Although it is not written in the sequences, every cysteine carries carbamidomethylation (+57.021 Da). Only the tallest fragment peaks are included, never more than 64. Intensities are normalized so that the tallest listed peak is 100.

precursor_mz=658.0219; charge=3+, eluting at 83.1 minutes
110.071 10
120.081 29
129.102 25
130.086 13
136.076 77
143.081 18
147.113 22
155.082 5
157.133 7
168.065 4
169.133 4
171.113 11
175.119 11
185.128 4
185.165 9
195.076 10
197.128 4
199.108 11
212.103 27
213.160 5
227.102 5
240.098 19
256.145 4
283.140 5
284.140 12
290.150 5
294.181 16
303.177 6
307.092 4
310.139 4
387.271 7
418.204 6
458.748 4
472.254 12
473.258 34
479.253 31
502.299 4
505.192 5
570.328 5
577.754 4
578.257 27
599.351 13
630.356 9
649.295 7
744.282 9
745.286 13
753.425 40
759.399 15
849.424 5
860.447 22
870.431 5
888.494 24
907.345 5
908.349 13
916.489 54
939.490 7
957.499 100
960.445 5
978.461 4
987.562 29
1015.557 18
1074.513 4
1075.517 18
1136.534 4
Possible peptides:
- ERLVTPGYVPTEQDVLR, almost certain
Formula: C87H142N24O28
Precursor mass error: +0.7 ppm
Bond coverage: 10 of 16
Protein's organism: Bos taurus
Observed mass: 1971.044 Da
Peptide ends: one end was not made by the enzyme
Order not shown by the fragments: E1-T5, P6-G7, V15-L16
Explained peaks:
110.071 10 ?
120.081 29 ?
129.102 25 ?
130.086 13 ?
136.076 77 imm Y
143.081 18 ?
147.113 22 ?
155.082 5 int(PG)
157.133 7 ?
168.065 4 ?
169.133 4 int(VP-CO)
171.113 11 int(TP-CO)
175.119 11 y1+
185.128 4 ?
185.165 9 int(LV-CO)
195.076 10 ?
197.128 4 int(VP)
199.108 11 int(TP)
212.103 27 ?
213.160 5 int(LV)
227.102 5 ?
240.098 19 ?
256.145 4 ?
283.140 5 ?
284.140 12 ?
290.150 5 ?
294.181 16 ?
303.177 6 ?
307.092 4 ?
310.139 4 ?
387.271 7 y3+
418.204 6 ?
458.748 4 b8++
472.254 12 ?
473.258 34 ?
479.253 31 y8++
502.299 4 y4+
505.192 5 ?
570.328 5 ?
577.754 4 ?
578.257 27 ?
599.351 13 b5+
630.356 9 y5+
649.295 7 ?
744.282 9 ?
745.286 13 ?
753.425 40 b7+
759.399 15 y6+
849.424 5 ?
860.447 22 y7+
870.431 5 ?
888.494 24 a8+
907.345 5 ?
908.349 13 ?
916.489 54 b8+
939.490 7 y8-H2O+
957.499 100 y8+
960.445 5 ?
978.461 4 ?
987.562 29 a9+
1015.557 18 b9+
1074.513 4 ?
1075.517 18 ?
1136.534 4 ?

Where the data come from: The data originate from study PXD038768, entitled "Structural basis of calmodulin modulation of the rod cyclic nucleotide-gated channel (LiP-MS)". Derived from Bos taurus. The sample: material: rod outer segment membranes. The peptides come from proteins digested with trypsin. These are HCD spectra acquired on Orbitrap Exploris 480.